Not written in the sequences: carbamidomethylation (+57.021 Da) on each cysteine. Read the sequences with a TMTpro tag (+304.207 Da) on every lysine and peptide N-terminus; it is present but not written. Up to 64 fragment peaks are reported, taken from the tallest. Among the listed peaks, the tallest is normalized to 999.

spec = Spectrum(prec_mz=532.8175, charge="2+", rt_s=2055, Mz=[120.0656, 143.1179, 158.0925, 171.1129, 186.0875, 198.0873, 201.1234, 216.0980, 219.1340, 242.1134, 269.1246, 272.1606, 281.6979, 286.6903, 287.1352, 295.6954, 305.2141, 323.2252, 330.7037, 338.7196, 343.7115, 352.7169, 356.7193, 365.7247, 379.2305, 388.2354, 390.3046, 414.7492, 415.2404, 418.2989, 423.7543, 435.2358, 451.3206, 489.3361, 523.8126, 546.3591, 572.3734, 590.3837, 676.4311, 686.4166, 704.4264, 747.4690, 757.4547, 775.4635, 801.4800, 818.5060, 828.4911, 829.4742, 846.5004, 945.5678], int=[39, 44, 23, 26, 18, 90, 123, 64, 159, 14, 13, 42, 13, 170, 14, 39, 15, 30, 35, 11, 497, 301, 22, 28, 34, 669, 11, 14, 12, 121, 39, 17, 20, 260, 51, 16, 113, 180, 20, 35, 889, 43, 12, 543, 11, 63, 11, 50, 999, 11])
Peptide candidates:
  LATNAAVT | very high
Modified residues: only the fixed ones | Calculated monoisotopic mass: 1063.6198 Da | Mass error: +0.6 ppm | Backbone bonds with an ion: 7 of 7
Peak identities: y1 (120.0656) | AV-CO internal (143.1179) | NA-CO internal (158.0925) | AV internal (171.1129) | NA internal (186.0875) | TN-H2O internal (198.0873) | y2-H2O (201.1234) | TN internal (216.0980) | y2 (219.1340) | ATN-H2O internal (269.1246) | y3-H2O (272.1606) | ATN internal (287.1352) | whole tag (305.2141) | a1 (390.3046) | b1 (418.2989) | b2 (489.3361) | precursor-H2O^2 (523.8126) | b3-H2O (572.3734) | b3 (590.3837) | a4 (676.4311) | b4-H2O (686.4166) | b4 (704.4264) | a5 (747.4690) | b5-H2O (757.4547) | b5 (775.4635) | a6 (818.5060) | b6-H2O (828.4911) | b6-NH3 (829.4742) | b6 (846.5004) | b7 (945.5678)

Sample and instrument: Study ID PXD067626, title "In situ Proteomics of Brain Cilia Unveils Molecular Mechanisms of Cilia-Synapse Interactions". The specimen is from Mus musculus. The sample: extract: streptavidin-enriched biotinylated proteins; fraction: fraction 5. Digestion protease: trypsin. Fragmented using HCD.